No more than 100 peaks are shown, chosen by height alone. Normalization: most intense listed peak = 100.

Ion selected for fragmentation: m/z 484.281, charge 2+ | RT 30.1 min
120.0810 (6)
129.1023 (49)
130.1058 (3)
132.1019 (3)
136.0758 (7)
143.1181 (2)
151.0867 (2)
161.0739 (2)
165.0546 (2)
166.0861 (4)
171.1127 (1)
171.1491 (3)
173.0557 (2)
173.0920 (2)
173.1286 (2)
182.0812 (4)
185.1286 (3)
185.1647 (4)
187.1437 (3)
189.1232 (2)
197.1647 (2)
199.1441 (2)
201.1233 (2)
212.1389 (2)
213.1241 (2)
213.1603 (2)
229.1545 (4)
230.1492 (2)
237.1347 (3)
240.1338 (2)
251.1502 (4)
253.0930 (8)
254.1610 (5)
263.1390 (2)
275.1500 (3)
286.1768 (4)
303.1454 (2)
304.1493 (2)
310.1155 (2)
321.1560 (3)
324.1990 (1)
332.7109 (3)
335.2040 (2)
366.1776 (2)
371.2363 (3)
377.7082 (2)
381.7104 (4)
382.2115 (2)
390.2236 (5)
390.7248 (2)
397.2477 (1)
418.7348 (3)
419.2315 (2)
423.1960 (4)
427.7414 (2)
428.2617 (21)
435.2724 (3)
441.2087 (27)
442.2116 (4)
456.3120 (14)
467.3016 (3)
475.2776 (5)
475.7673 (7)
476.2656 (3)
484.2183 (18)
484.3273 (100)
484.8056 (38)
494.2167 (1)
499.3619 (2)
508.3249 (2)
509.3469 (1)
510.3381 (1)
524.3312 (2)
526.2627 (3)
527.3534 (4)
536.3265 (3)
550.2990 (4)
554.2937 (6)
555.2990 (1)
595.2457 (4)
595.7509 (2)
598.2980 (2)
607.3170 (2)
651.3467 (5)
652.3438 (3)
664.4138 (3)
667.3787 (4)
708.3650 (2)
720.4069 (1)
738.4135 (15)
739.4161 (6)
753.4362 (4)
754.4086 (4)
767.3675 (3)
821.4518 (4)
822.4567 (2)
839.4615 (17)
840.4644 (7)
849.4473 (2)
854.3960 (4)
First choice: KTALIHDGL
Match confidence: confident, 99%
Elemental formula: C43H74N12O13
Share of listed intensity explained: 30%
Bonds covered: 8 of 8
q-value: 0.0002
Taxon: Homo sapiens
Interpreted peaks:
y1: 132.1019
y2-H2O: 171.1127
y2: 189.1232
b2-H2O: 212.1389
b2-NH3: 213.1241
b2: 230.1492
internal TAL: 286.1768
y3: 304.1493
internal HDG: 310.1155
b6-NH3++: 324.1990
b6++: 332.7109
internal IHD: 366.1776
b7-NH3++: 381.7104
b7-NH3++ isotope: 382.2115
b7++: 390.2236
b7++ isotope: 390.7248
b4-NH3: 397.2477
b8++: 418.7348
y4-H2O: 423.1960
internal ALIH: 435.2724
y4: 441.2087
y4 isotope: 442.2116
p-H2O++: 475.2776
p-NH3++: 475.7673
p-NH3++ isotope: 476.2656
a5: 499.3619
b5-H2O: 509.3469
b5: 527.3534
y5: 554.2937
y5 isotope: 555.2990
b6: 664.4138
y6: 667.3787
y7-H2O: 720.4069
y7: 738.4135
y7 isotope: 739.4161
y8-H2O: 821.4518
y8-H2O isotope: 822.4567
y8: 839.4615
y8 isotope: 840.4644

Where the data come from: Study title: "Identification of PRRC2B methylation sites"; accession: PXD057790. Source organism: Homo sapiens. Recorded for this sample: strain: HEK 293T; extract: chymotrypsin digest. The sample was digested using chymotrypsin. Spectra were acquired by HCD fragmentation; the instrument was Q Exactive.